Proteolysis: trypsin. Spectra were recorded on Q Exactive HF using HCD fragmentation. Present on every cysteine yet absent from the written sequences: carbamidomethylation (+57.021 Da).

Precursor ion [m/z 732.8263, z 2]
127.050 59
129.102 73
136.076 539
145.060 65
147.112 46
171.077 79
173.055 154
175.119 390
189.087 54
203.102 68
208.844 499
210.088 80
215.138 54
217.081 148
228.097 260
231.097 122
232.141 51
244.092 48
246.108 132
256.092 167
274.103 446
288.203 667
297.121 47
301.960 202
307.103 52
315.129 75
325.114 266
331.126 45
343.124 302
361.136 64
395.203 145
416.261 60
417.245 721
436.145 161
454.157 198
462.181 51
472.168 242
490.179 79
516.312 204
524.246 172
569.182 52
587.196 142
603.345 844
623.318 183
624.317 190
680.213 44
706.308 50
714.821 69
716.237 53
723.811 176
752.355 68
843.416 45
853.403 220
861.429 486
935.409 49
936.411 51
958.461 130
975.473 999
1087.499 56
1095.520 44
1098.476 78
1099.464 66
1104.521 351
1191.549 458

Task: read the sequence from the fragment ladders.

The precursor m/z of 732.8263 at charge 2+ translates to a neutral mass of 1463.638 Da.

y series | from C-terminus | start H2O + H+ (19.018):
y1 175.119: +156.101 = R
y2 288.203: +113.084 = L/I
y3 417.245: +129.042 = E
y4 516.312: +99.067 = V
y5 603.345: +87.033 = S
y7 861.429: +258.084 = maybe E + E
y8 975.473: +114.044 = N
y9 1104.521: +129.048 = E
y10 1191.549: +87.028 = S
From the final y ion to the full peptide (MH+): 273.10 = a gap that fits C(+57.02) + L/I, or S + W (order open)

The b ladder begins at 1.007 (a proton) and is read from the N-terminus:
b2 173.055: +172.048 = a gap that fits D + G (order open)
b3 274.103: +101.048 = T
b4 361.136: +87.033 = S
b5 490.179: +129.043 = E

Result: {172.048}TSEN{258.084}SVELR, incomplete where a mass is shown. Any L could be I.

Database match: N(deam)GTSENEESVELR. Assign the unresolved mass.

172.048 Da is N(deam)G, whose residues add up to 172.048.
258.084 Da is EE, whose residues add up to 258.085.
Whole peptide: calculated 1463.638 Da, measured 1463.638.

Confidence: 0.98
Ion assignments: y1 at 175.12 | y2 at 288.20 | y3 at 417.25 | y4 at 516.31 | y5 at 603.35 | y7 at 861.43 | y8 at 975.47 | y9 at 1104.52 | y10 at 1191.55 | b2 at 173.06 | b3 at 274.10 | b4 at 361.14 | b5 at 490.18 | y7-H2O at 843.42 | y8-NH3 at 958.46 | y9-NH3 at 1087.50 | b3-H2O at 256.09 | b4-H2O at 343.12 | b5-H2O at 472.17 | b6-NH3 at 587.20 | b7-NH3 at 716.24 | a2 at 145.06 | a3 at 246.11 | a5 at 462.18 | p-H2O++ at 723.81 | internal-TS-H2O at 171.08 | internal-TS at 189.09 | internal-SE at 217.08 | internal-EN at 244.09 | internal-SEN at 331.13